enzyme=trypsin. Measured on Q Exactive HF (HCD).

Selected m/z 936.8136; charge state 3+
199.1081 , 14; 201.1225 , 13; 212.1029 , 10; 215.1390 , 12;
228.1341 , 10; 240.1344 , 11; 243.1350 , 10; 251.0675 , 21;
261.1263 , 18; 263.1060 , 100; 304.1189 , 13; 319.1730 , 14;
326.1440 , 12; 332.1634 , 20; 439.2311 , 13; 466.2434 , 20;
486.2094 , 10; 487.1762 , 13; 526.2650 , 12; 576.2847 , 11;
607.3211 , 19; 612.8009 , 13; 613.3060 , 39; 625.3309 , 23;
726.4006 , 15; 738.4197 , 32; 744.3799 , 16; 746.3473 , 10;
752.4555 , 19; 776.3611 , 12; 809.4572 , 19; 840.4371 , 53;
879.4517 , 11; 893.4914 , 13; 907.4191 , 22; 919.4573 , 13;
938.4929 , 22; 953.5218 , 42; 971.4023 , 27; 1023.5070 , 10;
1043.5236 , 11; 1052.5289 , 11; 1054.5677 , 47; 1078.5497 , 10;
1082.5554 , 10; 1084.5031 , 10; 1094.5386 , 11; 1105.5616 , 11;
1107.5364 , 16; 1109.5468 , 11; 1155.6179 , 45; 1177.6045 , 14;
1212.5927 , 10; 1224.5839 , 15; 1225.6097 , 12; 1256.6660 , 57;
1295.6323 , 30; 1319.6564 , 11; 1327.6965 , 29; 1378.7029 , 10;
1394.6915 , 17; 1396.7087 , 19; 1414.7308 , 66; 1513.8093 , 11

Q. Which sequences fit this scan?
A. TSHLSVIAENGDAVSATTTINLFFGSR
Confidence: confident, 99%

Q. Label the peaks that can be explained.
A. 201.1225 [LS internal] | 215.1390 [TI internal] | 228.1341 [IN internal] | 319.1730 [y3] | 326.1440 [b3] | 439.2311 [b4] | 466.2434 [y4] | 526.2650 [b5] | 607.3211 [b6-H2O] | 612.8009 [b12²⁺] | 613.3060 [y5] | 625.3309 [b6] | 726.4006 [y6] | 738.4197 [b7] | 809.4572 [b8] | 840.4371 [y7] | 919.4573 [b19-H2O²⁺] | 938.4929 [b9] | 953.5218 [y8] | 1052.5289 [b10] | 1054.5677 [y9] | 1109.5468 [b11] | 1155.6179 [y10] | 1224.5839 [b12] | 1256.6660 [y11] | 1295.6323 [b13] | 1327.6965 [y12] | 1394.6915 [b14] | 1396.7087 [y13-H2O] | 1414.7308 [y13] | 1513.8093 [y14]